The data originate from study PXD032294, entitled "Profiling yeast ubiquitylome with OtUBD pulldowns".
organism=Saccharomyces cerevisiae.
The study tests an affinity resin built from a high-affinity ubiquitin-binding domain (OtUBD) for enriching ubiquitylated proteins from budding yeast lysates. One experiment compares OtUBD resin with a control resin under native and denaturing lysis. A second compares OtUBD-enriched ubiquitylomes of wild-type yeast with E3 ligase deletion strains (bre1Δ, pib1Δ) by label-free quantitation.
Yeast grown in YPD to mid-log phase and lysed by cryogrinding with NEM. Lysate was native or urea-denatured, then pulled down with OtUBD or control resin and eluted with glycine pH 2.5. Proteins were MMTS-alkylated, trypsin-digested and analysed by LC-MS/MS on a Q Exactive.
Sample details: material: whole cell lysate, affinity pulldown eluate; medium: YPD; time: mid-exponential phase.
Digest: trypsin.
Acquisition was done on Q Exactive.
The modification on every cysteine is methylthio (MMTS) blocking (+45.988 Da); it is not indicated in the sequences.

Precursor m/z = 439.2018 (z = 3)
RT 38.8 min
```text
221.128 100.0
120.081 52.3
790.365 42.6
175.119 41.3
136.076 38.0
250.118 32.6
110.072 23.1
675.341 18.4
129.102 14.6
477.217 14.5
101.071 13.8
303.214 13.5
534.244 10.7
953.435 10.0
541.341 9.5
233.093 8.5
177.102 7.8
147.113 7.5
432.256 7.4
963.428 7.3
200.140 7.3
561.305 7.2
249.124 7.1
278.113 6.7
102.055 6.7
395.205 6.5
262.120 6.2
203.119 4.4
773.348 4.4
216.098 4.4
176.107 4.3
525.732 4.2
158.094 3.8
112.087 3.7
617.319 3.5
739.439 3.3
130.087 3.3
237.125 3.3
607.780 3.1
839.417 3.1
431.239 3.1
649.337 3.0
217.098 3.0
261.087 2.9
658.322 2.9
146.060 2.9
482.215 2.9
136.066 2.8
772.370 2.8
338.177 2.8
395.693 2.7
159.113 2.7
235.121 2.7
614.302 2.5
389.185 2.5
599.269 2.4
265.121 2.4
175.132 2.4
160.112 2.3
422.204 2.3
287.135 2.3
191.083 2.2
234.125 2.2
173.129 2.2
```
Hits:
1. TFNYDNEEKR (very high)
Chemical formula: C56H82N16O21; Mass error: -0.4 ppm; Explained intensity: 71%; Cleavages seen: 9 of 9; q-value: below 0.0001; Source protein: Eisosome protein SEG1 (SEG1, Q04279); Position in protein: 383-392; Observed mass: 1314.584 Da
Assignments: 175.119 -> y1 | 303.214 -> y2 | 432.256 -> y3 | 561.305 -> y4 | 675.341 -> y5 | 338.177 -> y5++ | 790.365 -> y6 | 395.693 -> y6++ | 953.435 -> y7 | 477.217 -> y7++ | 534.244 -> y8++ | 607.780 -> y9++ | 249.124 -> b2 | 158.094 -> y1-NH3 | 658.322 -> y5-NH3 | 772.370 -> y6-H2O | 773.348 -> y6-NH3 | 525.732 -> y8-NH3++ | 599.269 -> y9-NH3++ | 221.128 -> a2 | 234.125 -> int. FN-CO | 250.118 -> int. NY-CO | 262.120 -> int. FN | 278.113 -> int. NY | 102.055 -> imm E | 112.087 -> imm R-NH3 | 120.081 -> imm F | 136.076 -> imm Y